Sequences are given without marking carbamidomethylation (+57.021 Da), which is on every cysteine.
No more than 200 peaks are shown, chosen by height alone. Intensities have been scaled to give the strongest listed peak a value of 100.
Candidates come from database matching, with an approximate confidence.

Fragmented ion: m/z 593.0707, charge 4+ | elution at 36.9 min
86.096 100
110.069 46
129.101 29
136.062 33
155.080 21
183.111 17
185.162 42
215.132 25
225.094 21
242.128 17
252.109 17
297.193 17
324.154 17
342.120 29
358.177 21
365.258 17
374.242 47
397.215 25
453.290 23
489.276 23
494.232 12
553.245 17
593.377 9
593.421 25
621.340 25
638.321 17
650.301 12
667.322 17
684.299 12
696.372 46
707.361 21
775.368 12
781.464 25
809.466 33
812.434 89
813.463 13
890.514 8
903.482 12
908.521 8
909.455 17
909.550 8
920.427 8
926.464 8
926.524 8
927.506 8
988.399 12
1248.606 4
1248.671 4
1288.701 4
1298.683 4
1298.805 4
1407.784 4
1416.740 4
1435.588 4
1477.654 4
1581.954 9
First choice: KGGPLADGIVITPSHNPPEDGGIK [90%]
Share of listed intensity explained: 57%; Cleavages seen: 9 of 23; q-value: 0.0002; Neutral mass: 2368.254 Da; Order not shown by the fragments: K1-L5, A6-G8, I11-H15, P18-E19, G21-K24
Peak assignments: 86.096 is imm L/I | 110.069 is imm H | 129.101 is y1-H2O | 155.080 is int. GP | 252.109 is int. HN | 324.154 is int. PPE | 358.177 is y7 2+ | 374.242 is y4 | 397.215 is int. PLAD | 453.290 is b5 | 489.276 is y5 | 621.340 is b7-H2O | 696.372 is b8 | 781.464 is a9 | 809.466 is b9 | 812.434 is y8 | 890.514 is b10-H2O | 908.521 is b10 | 909.455 is y9-NH3 | 926.464 is y9 | 1288.701 is b14-H2O

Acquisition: Protein digestion was performed with trypsin.